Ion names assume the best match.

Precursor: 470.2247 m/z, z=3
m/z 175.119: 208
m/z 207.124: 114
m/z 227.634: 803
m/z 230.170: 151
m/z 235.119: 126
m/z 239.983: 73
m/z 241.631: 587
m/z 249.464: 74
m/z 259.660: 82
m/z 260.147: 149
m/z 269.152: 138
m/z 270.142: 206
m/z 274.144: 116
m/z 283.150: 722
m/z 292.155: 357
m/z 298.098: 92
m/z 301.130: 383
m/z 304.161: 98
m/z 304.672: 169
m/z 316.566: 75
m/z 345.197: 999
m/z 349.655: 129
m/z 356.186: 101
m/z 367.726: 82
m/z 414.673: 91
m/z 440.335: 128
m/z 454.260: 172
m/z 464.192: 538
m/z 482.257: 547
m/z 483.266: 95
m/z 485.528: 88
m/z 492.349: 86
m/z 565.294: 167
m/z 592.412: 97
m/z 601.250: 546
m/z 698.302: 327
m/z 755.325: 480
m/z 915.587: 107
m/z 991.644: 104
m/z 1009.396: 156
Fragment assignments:
y1: 175.119
internal-PH-CO: 207.124
intact tag: 230.170
internal-PH: 235.119
b2++: 241.631
b3-H2O++: 283.150
b3++: 292.155
internal-HC[+57.0215]: 298.098
y4++: 301.130
y2: 304.161
b1: 345.197
y5++: 349.655
b5++: 356.186
a2: 454.260
y3: 464.192
b2: 482.257
b3-H2O: 565.294
y4: 601.250
y5: 698.302
y6: 755.325
Candidate: [+229.1629]-DHTAGPHC[+57.0215]ER
Match confidence: firm, 99%
Other possibilities: none
Elemental formula: C54[13C]4H90N19[15N]O19S
Calculated monoisotopic mass: 1407.6516 Da
Precursor mass error: +0.4 ppm
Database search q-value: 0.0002
Protein: Laminin subunit gamma-3 (LAMC3, Q9Y6N6)
Residues: 357-366
Species: Homo sapiens

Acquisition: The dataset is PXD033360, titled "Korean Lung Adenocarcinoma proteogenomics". Organism: Homo sapiens. Conditions of this sample: material: lung tissue; clinical group: never-smoker lung adenocarcinoma without EGFR or ALK alteration; extract: tryptic peptides, high-pH reversed-phase fraction, global proteome; fraction: 3. Enzyme: trypsin. MS2 spectra: HCD, acquired on Q Exactive.